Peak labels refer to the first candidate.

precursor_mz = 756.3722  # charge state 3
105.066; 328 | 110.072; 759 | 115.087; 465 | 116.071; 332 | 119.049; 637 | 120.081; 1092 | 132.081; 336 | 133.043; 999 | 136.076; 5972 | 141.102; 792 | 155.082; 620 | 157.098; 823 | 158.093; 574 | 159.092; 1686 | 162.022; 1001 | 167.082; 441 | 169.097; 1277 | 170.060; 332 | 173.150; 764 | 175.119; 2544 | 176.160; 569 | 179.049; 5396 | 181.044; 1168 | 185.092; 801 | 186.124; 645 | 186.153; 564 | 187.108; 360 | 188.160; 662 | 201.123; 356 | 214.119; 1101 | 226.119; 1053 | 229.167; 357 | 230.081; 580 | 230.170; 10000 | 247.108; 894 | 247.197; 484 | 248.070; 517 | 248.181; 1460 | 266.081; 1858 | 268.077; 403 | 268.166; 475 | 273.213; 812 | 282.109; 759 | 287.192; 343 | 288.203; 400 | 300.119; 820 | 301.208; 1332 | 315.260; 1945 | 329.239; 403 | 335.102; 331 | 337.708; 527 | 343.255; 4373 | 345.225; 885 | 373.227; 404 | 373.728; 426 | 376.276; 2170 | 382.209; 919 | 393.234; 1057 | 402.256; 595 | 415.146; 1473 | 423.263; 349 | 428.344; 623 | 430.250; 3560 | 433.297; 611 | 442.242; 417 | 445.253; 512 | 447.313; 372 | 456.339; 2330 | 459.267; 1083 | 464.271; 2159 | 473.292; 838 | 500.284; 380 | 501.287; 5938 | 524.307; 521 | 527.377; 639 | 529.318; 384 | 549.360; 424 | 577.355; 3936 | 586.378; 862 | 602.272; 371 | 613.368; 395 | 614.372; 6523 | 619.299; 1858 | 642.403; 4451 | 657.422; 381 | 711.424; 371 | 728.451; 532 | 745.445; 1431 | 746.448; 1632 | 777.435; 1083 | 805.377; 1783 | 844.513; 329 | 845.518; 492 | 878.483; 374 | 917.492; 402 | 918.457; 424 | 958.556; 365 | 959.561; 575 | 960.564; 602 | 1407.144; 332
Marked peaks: 175.119 [y1+ +R]; 288.203 [y2+ +I]; 345.225 [y3+ +G]; 459.267 [y4+ +N]; 619.299 [y5+ +C(+57.02)]; 805.377 [y6+ +W]; 918.457 [y7+ +I]; 301.208 [b1+ +(+229.16)-A]; 430.250 [b2+ +E]; 501.287 [b3+ +A]; 614.372 [b4+ +L]; 777.435 [b5+ +Y]; 878.483 [b6+ +T]; 158.093 [y1-NH3+]; 442.242 [y4-NH3+]; 602.272 [y5-NH3+]; 917.492 [b7-H2O+]; 273.213 [a1+]; 402.256 [a2+]; 473.292 [a3+]; 586.378 [a4+]; 282.109 [internal-PSD-H2O]; 300.119 [internal-PSD]; 415.146 [internal-PSDD]; 133.043 [imm C(cam)]; 136.076 [imm Y]; 159.092 [imm W]; 230.170 [tag ion]
Top hit: (+229.16)-AEALYTGPSDDIWC(+57.02)NGIR
Estimated probability: 99%
Alternative assignments: none close
Mods: a TMT 6/10/11-plex tag on the N-terminus and carbamidomethylation on C14
Chemical formula: C96[13C]4H152N25[15N]O32S
Precursor error: +2.5 ppm
Intensity explained: 45%
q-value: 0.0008
Observed mass: 2266.095 Da

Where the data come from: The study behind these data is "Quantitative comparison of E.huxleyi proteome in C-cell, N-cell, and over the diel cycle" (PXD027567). Biological source: Emiliania huxleyi. Protein cleavage by trypsin. The spectra come from Q Exactive HF, and fragmentation was by HCD.